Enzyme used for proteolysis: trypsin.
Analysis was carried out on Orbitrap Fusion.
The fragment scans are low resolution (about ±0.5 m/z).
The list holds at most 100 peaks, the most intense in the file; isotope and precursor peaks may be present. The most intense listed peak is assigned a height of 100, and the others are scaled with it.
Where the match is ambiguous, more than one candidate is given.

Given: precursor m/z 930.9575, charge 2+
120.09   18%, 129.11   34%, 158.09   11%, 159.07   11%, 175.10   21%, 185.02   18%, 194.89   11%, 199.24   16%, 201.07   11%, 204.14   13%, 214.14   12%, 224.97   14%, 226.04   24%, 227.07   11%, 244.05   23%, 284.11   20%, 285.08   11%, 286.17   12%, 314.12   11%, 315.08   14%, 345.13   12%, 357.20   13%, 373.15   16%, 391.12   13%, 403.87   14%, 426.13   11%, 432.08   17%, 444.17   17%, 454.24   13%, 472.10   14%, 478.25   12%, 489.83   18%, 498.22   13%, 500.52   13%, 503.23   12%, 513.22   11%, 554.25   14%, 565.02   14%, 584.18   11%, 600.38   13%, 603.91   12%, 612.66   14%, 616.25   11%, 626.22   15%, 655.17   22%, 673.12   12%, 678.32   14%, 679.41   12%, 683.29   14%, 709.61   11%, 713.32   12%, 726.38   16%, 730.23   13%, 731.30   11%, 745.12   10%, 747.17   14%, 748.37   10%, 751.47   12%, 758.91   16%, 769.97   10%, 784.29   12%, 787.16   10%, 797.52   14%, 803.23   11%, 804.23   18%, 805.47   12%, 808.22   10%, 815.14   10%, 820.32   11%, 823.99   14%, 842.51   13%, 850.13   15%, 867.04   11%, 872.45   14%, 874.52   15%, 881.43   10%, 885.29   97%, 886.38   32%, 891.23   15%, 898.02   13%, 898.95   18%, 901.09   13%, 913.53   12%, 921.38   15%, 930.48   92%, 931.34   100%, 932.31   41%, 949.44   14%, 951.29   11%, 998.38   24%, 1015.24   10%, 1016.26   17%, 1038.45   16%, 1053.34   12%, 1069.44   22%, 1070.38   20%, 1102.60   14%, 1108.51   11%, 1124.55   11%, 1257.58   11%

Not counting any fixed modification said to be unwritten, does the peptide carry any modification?
No, nothing to report.

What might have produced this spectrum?
ENFVNSTALPQEDLQR
Reliability: very high
Other candidates: n/a

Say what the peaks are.
885.29 = y7, 886.38 = y7 13C, 226.04 = b2-H2O, 998.38 = y8, 244.05 = b2, 1069.44 = y9, 175.10 = y1, 120.09 = imm(F), 373.15 = b3-H2O, 472.10 = b4-H2O, 391.12 = b3, 673.12 = b6-H2O, 1257.58 = y11

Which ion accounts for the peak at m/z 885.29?
The peak at m/z 885.29 is the ion y7, which here means the last 7 residues (PQEDLQR), charge 1+.

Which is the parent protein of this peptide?
Protein male-specific lethal-3 (msl-3, P50536, Drosophila melanogaster), residues 486 to 501.

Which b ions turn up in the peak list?
b2 and b3.

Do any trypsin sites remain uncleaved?
No.